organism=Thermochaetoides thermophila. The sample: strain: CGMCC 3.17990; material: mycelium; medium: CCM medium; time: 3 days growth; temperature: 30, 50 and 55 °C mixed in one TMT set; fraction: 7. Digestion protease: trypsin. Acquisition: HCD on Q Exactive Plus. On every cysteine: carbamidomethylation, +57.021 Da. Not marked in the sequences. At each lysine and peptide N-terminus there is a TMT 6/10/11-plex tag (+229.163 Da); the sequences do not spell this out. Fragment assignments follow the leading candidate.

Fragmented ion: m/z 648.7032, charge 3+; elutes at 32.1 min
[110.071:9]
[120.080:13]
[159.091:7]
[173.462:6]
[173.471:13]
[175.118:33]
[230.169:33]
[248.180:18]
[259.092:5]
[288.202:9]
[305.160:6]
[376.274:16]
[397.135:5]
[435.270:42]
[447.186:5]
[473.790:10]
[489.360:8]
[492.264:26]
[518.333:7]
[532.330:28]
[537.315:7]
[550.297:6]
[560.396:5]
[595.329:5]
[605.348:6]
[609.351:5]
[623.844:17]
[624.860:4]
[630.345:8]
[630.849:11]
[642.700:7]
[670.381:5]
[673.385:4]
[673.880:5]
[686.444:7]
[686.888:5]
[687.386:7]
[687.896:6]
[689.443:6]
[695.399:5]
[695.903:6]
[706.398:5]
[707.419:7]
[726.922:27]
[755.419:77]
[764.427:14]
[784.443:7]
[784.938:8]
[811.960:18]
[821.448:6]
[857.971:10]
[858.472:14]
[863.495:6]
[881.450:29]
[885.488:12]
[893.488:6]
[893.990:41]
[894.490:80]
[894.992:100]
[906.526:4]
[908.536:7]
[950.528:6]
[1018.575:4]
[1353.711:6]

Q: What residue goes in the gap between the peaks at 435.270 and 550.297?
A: The spacing comes out at 115.027. That corresponds to aspartate (D), residue mass 115.027.

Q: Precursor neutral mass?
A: Taking the proton mass 1.00728 off the m/z and then multiplying by 3 gives 1943.088 Da.

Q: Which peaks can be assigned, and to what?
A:
175.118 → y1+
435.270 → y3+
550.297 → y4+
881.450 → y7+
670.381 → y9++
726.922 → y10++
784.443 → y11++
492.264 → b2+
605.348 → b3+
706.398 → b4+
532.330 → b5++
755.419 → b9++
811.960 → b10++
885.488 → b11++
305.160 → y2-NH3+
642.700 → precursor-H2O+++
447.186 → int PSFD
120.080 → imm F
230.169 → intact tag
784.938 → y11++ isotope

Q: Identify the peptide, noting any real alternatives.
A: FDLTKPSFDLFR
Est. probability: 0.99

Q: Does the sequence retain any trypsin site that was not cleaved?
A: No.

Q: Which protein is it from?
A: P68 RBP/TagC-like beta-propeller domain-containing protein (CTHT_0065190, G0SG64, Chaetomium thermophilum), residues 28 to 39.